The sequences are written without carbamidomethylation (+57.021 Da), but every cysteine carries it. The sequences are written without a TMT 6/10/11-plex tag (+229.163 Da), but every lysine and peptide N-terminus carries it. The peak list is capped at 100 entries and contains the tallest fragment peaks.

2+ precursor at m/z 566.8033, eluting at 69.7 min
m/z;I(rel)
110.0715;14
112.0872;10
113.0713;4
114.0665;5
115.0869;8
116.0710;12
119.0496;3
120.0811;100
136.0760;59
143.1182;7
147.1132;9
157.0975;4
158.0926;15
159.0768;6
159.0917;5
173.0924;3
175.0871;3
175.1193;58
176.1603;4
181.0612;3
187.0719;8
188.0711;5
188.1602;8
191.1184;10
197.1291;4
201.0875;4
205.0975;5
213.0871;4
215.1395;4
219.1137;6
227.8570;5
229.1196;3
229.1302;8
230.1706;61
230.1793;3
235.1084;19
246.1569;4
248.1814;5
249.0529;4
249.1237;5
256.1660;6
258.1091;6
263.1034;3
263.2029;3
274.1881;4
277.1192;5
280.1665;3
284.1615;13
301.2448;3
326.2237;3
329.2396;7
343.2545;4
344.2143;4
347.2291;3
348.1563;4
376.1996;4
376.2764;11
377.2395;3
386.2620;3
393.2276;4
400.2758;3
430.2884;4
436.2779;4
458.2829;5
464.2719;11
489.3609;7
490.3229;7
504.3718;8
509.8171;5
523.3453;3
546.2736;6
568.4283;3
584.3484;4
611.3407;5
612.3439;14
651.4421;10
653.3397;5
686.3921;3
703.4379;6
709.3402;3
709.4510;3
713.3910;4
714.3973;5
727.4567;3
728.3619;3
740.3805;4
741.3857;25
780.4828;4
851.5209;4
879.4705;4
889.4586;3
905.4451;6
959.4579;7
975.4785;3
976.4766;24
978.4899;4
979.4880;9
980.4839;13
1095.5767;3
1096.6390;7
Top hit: YAFEFAR
ID confidence: 99%
Modifications: only the fixed ones; Molecular formula: C52[13C]4H78N11[15N]O13; Calculated mass: 1131.5916 Da; Precursor error: +0.4 ppm; Bonds covered: 5 of 6; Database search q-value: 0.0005; Protein: Isocitrate dehydrogenase (NAD(+)) 3 non-catalytic subunit gamma, isoform A (Idh3g, Q8MT18); Protein positions: 206-212; Observed mass: 1131.592 Da
Marked peaks: y1 = 175.12 | y2 = 246.16 | b2 = 464.27 | b3 = 611.34 | b4 = 740.38 | y1-NH3 = 158.09 | y2-NH3 = 229.13 | y3-NH3 = 376.20 | a2 = 436.28 | int(AFE) = 348.16 | immonium R-NH3 = 112.09 | immonium F = 120.08 | immonium Y = 136.08 | tag ion = 230.17

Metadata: Organism: Drosophila melanogaster. iPOND (isolation of proteins on nascent DNA) coupled to TMT quantitative proteomics was used to identify replication fork-associated proteins in post-MZT Drosophila embryos and cultured S2 cells. EdU pulse-labelled samples were compared with thymidine chase controls across biological replicates multiplexed in one TMT experiment per system. The sample: extract: iPOND streptavidin pull-down of EdU-labelled nascent chromatin; multiplexed conditions: EdU pulse and thymidine chase replicates. Digested with trypsin. Ions fragmented via HCD.